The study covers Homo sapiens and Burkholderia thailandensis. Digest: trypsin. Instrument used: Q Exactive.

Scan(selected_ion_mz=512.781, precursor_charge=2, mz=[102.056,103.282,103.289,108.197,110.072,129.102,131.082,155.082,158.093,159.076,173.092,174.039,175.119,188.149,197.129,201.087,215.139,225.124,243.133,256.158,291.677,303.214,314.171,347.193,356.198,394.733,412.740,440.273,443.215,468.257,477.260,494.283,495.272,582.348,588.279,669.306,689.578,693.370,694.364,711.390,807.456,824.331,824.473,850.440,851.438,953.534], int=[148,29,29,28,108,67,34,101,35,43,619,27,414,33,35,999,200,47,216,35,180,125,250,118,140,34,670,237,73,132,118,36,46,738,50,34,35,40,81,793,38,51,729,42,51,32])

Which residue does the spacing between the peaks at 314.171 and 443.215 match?
Gap: 129.044 | Match: glutamate (E) | Residue mass: 129.043

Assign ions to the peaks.
175.119 -> y1, 303.214 -> y2, 440.273 -> y3, 256.158 -> y4++, 582.348 -> y5, 291.677 -> y5++, 711.390 -> y6, 356.198 -> y6++, 824.473 -> y7, 412.740 -> y7++, 477.260 -> y8++, 201.087 -> b2, 314.171 -> b3, 443.215 -> b4, 850.440 -> b8, 158.093 -> y1-NH3, 494.283 -> y4-NH3, 694.364 -> y6-NH3, 347.193 -> y6-H2O++, 468.257 -> y8-H2O++, 173.092 -> a2, 215.139 -> internal EL-CO, 225.124 -> internal EL-H2O, 243.133 -> internal EL, 102.056 -> imm(E), 110.072 -> imm(H)

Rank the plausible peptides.
AELEAAHKR 99%

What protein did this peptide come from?
ATP synthase subunit b (atpF, Q2STE5, Burkholderia thailandensis), residues 52 to 60.

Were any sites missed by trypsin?
The missed-cleavage count is 1, with no cut after K8.

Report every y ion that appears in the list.
y1, y2, y3, y4, y5, y6, y7 and y8.

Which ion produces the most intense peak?
Peak at m/z 201.087, assigned b2: the first 2 residues (AE), charge 1+.